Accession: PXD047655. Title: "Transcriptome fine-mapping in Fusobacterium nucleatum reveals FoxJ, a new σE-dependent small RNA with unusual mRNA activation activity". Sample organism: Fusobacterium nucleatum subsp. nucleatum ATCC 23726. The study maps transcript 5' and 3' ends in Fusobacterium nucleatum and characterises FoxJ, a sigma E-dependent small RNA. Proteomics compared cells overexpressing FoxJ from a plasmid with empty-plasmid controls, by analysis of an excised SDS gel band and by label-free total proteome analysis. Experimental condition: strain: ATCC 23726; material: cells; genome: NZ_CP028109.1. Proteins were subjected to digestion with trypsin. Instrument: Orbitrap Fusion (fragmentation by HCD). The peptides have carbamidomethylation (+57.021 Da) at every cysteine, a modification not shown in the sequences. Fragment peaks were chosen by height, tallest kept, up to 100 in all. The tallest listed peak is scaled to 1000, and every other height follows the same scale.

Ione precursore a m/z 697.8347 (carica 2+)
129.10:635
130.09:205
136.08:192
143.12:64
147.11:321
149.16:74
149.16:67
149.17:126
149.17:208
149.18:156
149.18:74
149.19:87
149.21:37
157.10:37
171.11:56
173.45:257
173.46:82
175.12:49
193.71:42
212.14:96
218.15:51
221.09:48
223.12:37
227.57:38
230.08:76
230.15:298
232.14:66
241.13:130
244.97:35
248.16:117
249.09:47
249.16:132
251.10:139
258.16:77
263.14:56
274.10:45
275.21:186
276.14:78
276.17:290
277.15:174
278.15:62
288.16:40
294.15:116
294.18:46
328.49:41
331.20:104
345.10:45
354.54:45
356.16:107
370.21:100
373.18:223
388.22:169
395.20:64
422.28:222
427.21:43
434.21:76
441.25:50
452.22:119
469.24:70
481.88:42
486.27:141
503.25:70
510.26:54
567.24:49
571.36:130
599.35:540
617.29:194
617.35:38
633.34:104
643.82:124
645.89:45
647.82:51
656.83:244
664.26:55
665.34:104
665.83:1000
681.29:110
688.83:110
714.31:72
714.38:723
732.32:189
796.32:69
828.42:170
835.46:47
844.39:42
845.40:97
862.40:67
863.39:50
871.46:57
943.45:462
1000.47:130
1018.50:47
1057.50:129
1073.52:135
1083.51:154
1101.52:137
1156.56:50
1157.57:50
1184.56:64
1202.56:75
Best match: TRDILN(+0.98)NDGTM(+15.99)K [0.99]
PTMs: deamidation on N6 and oxidation on M11
Molecular formula: C55H95N17O23S
Error: +2.9 ppm
Matched intensity: 59%
Backbone bonds with an ion: 10 of 11
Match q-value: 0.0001
From protein: Autotransporter beta-domain protein (HMPREF0397_1283, D5RDJ8)
Position in protein: 482-493
Observed mass: 1393.655 Da
Fragment annotation: y1-H2O 129.10, y1-NH3 130.09, y1 147.11, y2-CH4SO 230.15, b2-NH3 241.13, b2 258.16, int. DGT 274.10, y2-H2O 276.14, y2 294.15, y3-CH4SO 331.20, int. N(+0.98)ND 345.10, b3-NH3 356.16, b3 373.18, y4-CH4SO 388.22, y3 395.20, y4-H2O 434.21, y4 452.22, b4-NH3 469.24, b4 486.27, y5-CH4SO 503.25, y5 567.24, a5 571.36, b5 599.35, y6-CH4SO 617.29, y6-NH3 664.26, p-CH4SO²⁺ 665.83, y6 681.29, p-H2O²⁺ 688.83, b6 714.38, y7-CH4SO 732.32, y7 796.32, b7 828.42, y8-CH4SO 845.40, b8 943.45, b9 1000.47, a10 1073.52, b10-H2O 1083.51, b10 1101.52, b11-CH4SO 1184.56